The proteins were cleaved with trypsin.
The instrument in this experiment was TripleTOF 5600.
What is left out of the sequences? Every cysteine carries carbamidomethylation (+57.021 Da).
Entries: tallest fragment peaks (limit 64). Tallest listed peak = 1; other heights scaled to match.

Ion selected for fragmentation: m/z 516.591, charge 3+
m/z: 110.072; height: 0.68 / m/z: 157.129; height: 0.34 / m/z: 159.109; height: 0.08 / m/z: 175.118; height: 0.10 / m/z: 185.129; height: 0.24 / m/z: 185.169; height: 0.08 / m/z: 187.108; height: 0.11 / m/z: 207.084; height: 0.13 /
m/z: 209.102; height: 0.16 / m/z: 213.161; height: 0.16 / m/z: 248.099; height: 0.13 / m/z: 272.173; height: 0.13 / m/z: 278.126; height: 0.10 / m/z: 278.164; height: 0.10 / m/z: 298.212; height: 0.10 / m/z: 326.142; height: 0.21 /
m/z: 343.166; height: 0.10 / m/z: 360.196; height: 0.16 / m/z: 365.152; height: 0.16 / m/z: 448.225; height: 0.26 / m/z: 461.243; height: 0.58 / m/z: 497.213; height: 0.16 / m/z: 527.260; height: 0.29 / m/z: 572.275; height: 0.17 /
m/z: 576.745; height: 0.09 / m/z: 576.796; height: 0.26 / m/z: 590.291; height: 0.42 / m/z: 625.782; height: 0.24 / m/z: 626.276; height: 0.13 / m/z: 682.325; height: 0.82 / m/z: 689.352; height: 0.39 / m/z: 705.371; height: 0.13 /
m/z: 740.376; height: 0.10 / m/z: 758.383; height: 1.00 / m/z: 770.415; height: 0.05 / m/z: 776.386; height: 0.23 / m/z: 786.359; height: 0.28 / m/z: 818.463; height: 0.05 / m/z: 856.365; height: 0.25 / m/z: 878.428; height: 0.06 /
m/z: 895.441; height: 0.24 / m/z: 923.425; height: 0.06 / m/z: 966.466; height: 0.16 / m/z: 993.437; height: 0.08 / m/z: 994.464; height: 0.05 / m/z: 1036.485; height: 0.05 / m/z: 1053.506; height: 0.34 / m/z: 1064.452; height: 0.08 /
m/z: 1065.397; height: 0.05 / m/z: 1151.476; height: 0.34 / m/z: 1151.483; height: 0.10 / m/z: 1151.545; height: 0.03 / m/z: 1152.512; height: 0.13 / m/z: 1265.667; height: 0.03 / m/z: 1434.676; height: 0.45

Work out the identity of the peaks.
- y1 +R, 175.118
- y3 +GQ, 360.196
- y4 +T, 461.243
- y5 +E, 590.291
- y6 +V, 689.352
- y7 +S[+79.9663], 856.365
- y8^2+ +H, 497.213
- y9 +A, 1064.452
- y10 +S, 1151.483
- y11^2+ +V, 625.782
- y12^2+ +I, 682.325
- y13 +A, 1434.676
- b2 +IA, 185.129
- b3 +I, 298.212
- y3-17, 343.166
- y5-18, 572.275
- y7-98, 758.383
- y8-98, 895.441
- y8-98^2+, 448.225
- y9-98, 966.466
- y10-98, 1053.506
- y10-98^2+, 527.260
- y11-98^2+, 576.796
- y12-98, 1265.667
- int(VS), 187.108
- int(AH), 209.102
- int(IV), 213.161
- H immonium, 110.072

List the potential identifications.
  IAIVSAHS[+79.9663]VETGQR - very strong, 99%

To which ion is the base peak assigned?
That's y7-98 at m/z 758.383, in other words the last 7 residues (SVETGQR), charge 1+ after loss of phosphoric acid.

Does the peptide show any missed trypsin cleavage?
The peptide contains none.

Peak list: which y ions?
y1, y3, y4, y5, y6, y7, y8, y9, y10, y11, y12 and y13.

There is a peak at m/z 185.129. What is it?
The peak at m/z 185.129 is b2: the first 2 residues (IA), charge 1+.